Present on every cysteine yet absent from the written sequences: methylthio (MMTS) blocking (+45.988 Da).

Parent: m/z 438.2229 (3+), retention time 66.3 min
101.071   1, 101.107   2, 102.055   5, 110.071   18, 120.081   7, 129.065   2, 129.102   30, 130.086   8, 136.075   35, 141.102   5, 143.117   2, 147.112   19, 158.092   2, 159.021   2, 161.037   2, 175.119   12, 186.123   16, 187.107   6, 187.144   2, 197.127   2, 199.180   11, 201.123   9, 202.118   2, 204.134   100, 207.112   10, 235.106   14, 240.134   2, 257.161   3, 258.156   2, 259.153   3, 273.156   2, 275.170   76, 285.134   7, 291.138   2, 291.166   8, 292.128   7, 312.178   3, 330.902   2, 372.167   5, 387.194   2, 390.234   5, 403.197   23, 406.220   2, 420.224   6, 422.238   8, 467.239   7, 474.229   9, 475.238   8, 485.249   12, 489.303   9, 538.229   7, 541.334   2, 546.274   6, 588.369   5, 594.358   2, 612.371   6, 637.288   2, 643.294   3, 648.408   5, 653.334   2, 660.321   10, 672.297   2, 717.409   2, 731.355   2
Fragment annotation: 175.119 -> y1 +R; 312.178 -> y2 +H; 475.238 -> y3 +Y; 546.274 -> y4 +A; 660.321 -> y5 +N; 731.355 -> y6 +A; 285.134 -> b2 +HF; 372.167 -> b3 +S; 485.249 -> b4 +L; 653.334 -> b6 +PA; 158.092 -> y1-NH3; 643.294 -> y5-NH3; 467.239 -> b4-H2O; 110.071 -> Imm-H; 120.081 -> Imm-F; 136.075 -> Imm-Y
Interpretation: HFSLPANAYHR
Reliability: 99%
Also possible: nothing close
Molecular formula: C60H85N19O15 | Share of listed intensity explained: 23% | Source protein: Suppressor protein MPT5 (MPT5, P39016) | Location: 660-670 | Protein's organism: Saccharomyces cerevisiae | Measured neutral mass: 1311.647 Da | Order not fixed by the main ion series: H1-F2

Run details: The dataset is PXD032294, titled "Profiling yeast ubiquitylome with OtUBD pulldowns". The analysed material came from Saccharomyces cerevisiae. Conditions of this sample: material: whole cell lysate, affinity pulldown eluate; medium: YPD; time: mid-exponential phase. Protease: trypsin. Tandem mass spectra were obtained on Q Exactive.